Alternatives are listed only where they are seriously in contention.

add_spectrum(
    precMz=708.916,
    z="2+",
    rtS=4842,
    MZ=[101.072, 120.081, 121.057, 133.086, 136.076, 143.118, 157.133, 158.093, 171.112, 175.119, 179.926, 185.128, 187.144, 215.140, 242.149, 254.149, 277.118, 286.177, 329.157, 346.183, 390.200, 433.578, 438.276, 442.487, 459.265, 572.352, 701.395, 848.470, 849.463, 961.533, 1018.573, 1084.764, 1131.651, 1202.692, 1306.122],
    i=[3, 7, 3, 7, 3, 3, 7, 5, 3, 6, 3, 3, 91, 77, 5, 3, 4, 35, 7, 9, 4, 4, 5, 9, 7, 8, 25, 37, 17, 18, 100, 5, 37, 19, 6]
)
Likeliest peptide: TLALGLFELINGR
Probability correct: 0.99
Calculated monoisotopic mass: 1415.8136 Da; Bond coverage: 9 of 12; Protein: Maltose/maltodextrin transport system permease protein MalG (HMPREF9195_02126, A0AA87TFN9); Location: 241-253; Precursor neutral mass: 1415.817 Da; Order not shown by the fragments: T1-L2, G5-L6, N11-G12
Marked peaks:
m/z 120.081: immonium F
m/z 143.118: int LG-CO
m/z 157.133: int LA-CO
m/z 158.093: y1-NH3
m/z 171.112: int LG
m/z 175.119: y1
m/z 185.128: int LA
m/z 187.144: a2
m/z 215.140: b2
m/z 242.149: int ALG
m/z 277.118: int FE
m/z 286.177: b3
m/z 329.157: y3-NH3
m/z 346.183: y3
m/z 438.276: b5-H2O
m/z 459.265: y4
m/z 572.352: y5
m/z 701.395: y6
m/z 848.470: y7
m/z 1018.573: y9
m/z 1131.651: y10
m/z 1202.692: y11

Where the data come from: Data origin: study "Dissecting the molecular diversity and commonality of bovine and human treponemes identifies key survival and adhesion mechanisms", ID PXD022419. The protein sample was treated with trypsin for digestion. The mass spectrometer used for acquisition was Q Exactive.